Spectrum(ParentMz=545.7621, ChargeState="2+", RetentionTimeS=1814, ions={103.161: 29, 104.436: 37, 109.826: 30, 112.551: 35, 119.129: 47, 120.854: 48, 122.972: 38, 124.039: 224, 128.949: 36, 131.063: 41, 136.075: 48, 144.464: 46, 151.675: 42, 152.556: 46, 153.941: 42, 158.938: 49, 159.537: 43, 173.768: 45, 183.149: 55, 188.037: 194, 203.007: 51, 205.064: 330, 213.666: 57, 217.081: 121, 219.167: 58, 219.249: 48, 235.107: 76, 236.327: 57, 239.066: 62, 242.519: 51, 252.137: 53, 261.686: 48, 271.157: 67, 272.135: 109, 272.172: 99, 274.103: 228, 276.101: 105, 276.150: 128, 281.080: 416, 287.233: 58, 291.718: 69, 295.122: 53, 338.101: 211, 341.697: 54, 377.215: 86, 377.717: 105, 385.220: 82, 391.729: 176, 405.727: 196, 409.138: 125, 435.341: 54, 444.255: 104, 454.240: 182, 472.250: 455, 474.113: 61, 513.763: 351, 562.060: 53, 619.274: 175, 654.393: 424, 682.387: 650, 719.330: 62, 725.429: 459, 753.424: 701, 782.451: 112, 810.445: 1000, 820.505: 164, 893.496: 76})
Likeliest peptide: RDLSPLAGM[Oxidation]D
Reliability: almost certain
Molecular formula: C44H75N13O17S
Calculated monoisotopic mass: 1089.5125 Da
Mass error: -2.6 ppm
Bonds covered: 6 of 9
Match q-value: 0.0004
Source protein: Small ribosomal subunit protein uS3 (rpsC, A5FMZ4)
Protein positions: 210-219
Organism: Flavobacterium johnsoniae
Observed mass: 1089.510 Da
Order not shown by the fragments: R1-D2, P5-L6, M9-D10
Peaks accounted for:
ion	m/z
b8	810.45
b7	753.42
b6	682.39
a7	725.43
b4	472.25
a6	654.39
y2	281.08
prec-CH4SO^2	513.76
int(GM[Oxidation])	205.06
y3-CH4SO	274.10
y3	338.10
b8^2	405.73
b4-H2O	454.24
y6	619.27
b5-H2O^2	276.15
y4	409.14
y2-CH4SO	217.08
a8	782.45
b2	272.14
int(AGM[Oxidation])	276.10
a4	444.26
b7^2	377.22
b3	385.22
b6^2	341.70

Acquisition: Sampled organism(s): Flavobacterium johnsoniae UW101. Recorded for this sample: strain: UW101; extract: SDS-PAGE gel bands, trypsin digest. Peptides were generated by digestion with trypsin. Instrument used: Orbitrap Fusion Lumos.